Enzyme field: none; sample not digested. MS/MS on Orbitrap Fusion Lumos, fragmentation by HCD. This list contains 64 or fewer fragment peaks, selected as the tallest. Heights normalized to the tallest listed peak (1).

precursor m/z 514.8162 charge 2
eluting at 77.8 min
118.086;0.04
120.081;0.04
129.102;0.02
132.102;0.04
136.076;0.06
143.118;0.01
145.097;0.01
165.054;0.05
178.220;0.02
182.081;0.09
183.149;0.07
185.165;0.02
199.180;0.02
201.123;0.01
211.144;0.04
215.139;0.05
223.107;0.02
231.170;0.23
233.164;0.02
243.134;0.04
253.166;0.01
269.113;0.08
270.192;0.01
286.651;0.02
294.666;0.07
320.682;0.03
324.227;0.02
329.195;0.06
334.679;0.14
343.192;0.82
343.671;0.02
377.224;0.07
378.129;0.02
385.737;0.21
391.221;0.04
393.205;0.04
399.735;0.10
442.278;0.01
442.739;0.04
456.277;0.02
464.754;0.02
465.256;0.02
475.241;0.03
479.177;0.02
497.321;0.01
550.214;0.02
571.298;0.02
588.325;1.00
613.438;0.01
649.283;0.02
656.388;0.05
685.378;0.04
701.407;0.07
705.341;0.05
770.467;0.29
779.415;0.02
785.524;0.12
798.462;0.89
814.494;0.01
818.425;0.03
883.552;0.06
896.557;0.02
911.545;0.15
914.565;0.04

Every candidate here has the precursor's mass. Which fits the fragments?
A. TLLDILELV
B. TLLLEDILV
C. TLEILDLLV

TLLLEDILV, listed as B.

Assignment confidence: firm
Assigned peaks:
118.086	y1
215.139	b2
231.170	y2
588.325	y5
685.378	b6
701.407	y6
770.467	a7
798.462	b7
814.494	y7
883.552	a8
911.545	b8
Probably co-isolated: LETALRLVL, charge 2, m/z 514.33; its peaks: y1 132.102, b2 243.134, y5 613.438, y7 785.524, b8 896.557, y8 914.565